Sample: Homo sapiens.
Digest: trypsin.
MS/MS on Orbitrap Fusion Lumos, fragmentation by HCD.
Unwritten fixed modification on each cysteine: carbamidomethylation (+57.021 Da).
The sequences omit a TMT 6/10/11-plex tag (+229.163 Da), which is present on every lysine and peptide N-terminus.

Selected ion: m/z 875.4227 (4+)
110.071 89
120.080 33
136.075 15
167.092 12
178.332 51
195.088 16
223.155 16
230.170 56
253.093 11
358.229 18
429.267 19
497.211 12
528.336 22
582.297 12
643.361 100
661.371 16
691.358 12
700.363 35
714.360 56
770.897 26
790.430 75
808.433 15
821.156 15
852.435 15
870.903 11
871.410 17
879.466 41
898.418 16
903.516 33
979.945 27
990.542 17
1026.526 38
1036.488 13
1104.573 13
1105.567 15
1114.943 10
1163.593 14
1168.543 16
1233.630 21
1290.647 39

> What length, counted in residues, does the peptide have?
It has 27 residues.

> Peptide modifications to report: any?
No, nothing to report.

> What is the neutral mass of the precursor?
3497.662 Da; that is (m/z − 1.00728) times 4.

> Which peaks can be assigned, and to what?
110.071: imm. H | 120.080: imm. F | 136.075: imm. Y | 167.092: int GH-CO | 195.088: int GH | 230.170: intact tag | 253.093: int DH | 358.229: b1 | 429.267: b2 | 528.336: b3 | 582.297: y8++ | 643.361: b4 | 661.371: int KSTD | 714.360: b11++ | 770.897: b12++ | 790.430: b5 | 852.435: b13++ | 879.466: y6 | 898.418: y14++ | 903.516: b6 | 979.945: y15++ | 990.542: b7 | 1026.526: y7 | 1036.488: y16++ | 1163.593: y8 | 1168.543: b19++ | 1233.630: b9 | 1290.647: b10

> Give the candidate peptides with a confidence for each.
QAVDFLSNEGHIYSTVDDDHFKSTDAE
Certainty: 0.99

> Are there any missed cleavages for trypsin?
1 missed, following K22.

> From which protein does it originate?
Replication protein A 32 kDa subunit (RPA2, P15927), residues 244 to 270.